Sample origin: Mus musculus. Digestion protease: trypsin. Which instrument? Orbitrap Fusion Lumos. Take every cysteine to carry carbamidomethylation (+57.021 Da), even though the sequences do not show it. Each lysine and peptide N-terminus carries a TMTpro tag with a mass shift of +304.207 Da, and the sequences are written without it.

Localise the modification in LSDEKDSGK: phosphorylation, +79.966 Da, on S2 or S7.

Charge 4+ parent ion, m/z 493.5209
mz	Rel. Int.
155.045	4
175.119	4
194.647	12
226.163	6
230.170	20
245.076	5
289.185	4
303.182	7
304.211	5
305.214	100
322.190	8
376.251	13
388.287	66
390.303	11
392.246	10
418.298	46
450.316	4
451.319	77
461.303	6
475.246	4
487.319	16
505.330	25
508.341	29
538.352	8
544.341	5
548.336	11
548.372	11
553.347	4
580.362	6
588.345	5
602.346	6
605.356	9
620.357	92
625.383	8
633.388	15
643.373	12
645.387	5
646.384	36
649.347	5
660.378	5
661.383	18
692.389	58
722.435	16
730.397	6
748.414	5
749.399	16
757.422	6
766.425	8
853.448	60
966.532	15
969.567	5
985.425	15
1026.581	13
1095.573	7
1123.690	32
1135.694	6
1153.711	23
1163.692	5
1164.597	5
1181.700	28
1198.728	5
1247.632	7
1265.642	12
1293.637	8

Answer: S7 (LSDEKDS(+79.97)GK). Checked against b(2) at 505.330, b(3) at 620.357 and b(5) at 1181.700: S7 fits, no fit for S2.

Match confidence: very high, 99%
Peak labels: 451.319 -> y(1); 226.163 -> y(1)^2; 508.341 -> y(2); 418.298 -> b(1); 505.330 -> b(2); 620.357 -> b(3); 749.399 -> b(4); 1181.700 -> b(5); 289.185 -> y(3)-98^2; 692.389 -> y(4)-98; 487.319 -> b(2)-18; 602.346 -> b(3)-18; 1163.692 -> b(5)-18; 390.303 -> a(1); 1153.711 -> a(5); 305.214 -> intact tag